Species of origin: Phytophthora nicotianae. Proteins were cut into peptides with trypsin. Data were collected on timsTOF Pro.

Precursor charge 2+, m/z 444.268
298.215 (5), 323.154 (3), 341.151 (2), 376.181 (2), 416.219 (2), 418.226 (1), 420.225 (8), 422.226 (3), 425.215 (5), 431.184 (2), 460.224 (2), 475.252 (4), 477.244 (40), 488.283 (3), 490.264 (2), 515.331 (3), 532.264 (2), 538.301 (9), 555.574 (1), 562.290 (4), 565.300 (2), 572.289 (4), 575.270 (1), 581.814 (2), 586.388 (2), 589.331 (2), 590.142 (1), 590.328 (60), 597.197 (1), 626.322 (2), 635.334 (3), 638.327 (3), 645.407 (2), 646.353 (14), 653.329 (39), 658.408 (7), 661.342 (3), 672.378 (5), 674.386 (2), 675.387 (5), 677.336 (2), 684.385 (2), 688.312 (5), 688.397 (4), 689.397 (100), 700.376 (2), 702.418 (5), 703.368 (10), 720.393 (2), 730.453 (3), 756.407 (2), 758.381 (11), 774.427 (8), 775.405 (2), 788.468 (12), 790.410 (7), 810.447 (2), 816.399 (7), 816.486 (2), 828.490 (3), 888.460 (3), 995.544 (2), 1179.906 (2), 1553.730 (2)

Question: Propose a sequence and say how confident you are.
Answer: VVVLGSTGR
Confidence: 0.99
Alternative assignments: none found

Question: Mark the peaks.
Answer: b3 at 298.215; y4 at 420.225; y5-NH3 at 460.224; y5 at 477.244; y6 at 590.328; y7-NH3 at 672.378; y7 at 689.397; y8 at 788.468

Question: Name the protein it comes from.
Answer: glutamate synthase (ferredoxin) (L914_12701, W2ILR6), residues 1495 to 1503; the same sequence is also encoded elsewhere (other genes: 3).

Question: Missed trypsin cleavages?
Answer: No site was missed.

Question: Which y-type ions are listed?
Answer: y4, y5, y6, y7 and y8.